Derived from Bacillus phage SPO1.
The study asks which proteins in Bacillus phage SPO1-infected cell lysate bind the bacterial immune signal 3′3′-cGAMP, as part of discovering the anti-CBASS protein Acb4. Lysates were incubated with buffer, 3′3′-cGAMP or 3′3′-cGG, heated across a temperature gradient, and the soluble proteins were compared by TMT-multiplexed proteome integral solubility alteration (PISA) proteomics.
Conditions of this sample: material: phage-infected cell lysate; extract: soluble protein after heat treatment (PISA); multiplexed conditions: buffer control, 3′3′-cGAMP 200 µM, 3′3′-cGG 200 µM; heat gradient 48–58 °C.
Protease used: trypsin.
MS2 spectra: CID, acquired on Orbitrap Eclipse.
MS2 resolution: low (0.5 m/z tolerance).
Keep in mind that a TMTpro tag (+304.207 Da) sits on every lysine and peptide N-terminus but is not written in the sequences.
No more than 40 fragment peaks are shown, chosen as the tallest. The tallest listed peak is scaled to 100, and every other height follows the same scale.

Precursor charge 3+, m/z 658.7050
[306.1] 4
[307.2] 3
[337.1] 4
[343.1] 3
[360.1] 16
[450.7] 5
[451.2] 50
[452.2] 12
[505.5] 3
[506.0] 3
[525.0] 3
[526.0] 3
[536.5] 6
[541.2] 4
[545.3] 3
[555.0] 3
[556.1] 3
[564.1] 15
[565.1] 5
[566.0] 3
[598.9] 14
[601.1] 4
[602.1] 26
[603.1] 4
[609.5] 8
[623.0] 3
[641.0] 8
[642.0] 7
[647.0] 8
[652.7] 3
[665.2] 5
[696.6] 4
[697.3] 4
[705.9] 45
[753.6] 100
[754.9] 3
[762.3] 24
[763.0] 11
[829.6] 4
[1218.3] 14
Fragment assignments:
451.2	y(1)
564.1	y(2)
665.2	y(3)
647.0	b(3)
505.5	b(6)²⁺
541.2	b(7)²⁺
598.9	b(8)²⁺
705.9	b(10)²⁺
696.6	b(10)-H2O²⁺
753.6	b(11)-H2O²⁺
762.3	b(11)²⁺ or y(11)-H2O²⁺
652.7	parent-H2O³⁺
452.2	y(1) 13C
565.1	y(2) 13C
Candidate: QVDSFEADLTIK
Match probability: 90%
Modifications: only the fixed ones; Elemental formula: C76[13C]14H146N16[15N]4O28; Precursor mass error: -1.8 ppm; Explained intensity: 65%; Backbone bonds with an ion: 7 of 11; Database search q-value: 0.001; Residues whose order the peaks leave open: Q1-D3, S4-E6